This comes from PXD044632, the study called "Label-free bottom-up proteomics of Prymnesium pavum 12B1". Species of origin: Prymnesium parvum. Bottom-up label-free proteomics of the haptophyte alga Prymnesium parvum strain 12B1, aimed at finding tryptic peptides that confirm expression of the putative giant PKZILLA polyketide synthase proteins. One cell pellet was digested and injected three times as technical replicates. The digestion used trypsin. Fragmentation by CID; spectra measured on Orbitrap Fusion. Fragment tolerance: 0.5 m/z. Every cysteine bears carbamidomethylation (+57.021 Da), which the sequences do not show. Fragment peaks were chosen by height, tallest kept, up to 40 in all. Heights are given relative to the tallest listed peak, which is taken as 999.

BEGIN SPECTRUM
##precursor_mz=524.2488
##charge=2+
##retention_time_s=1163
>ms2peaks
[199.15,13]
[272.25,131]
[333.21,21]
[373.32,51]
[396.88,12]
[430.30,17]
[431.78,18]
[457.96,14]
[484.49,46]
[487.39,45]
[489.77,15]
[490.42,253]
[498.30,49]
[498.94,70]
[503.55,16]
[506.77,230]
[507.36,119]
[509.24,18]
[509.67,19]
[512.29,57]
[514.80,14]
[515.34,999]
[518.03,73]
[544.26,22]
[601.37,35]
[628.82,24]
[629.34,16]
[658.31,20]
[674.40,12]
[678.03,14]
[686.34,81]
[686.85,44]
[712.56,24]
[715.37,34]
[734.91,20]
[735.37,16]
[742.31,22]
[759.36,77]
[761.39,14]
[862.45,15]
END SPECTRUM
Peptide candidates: {"QGFNNNTPR": 0.99}
Mods: none
Molecular formula: C43H66N16O15
Theoretical neutral mass: 1046.4894 Da
Error: -6.0 ppm
Share of listed intensity explained: 51%
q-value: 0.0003
Measured neutral mass: 1046.483 Da
Residues the ladder does not order: Q1-F3, P8-R9
Peak assignments: y2 at 272.25 | b3 at 333.21 | y3 at 373.32 | y4 at 487.39 | prec-18^2+ at 515.34 | b5-17 at 544.26 | y5 at 601.37 | b6-17 at 658.31 | y6 at 715.37 | b7-17 at 759.36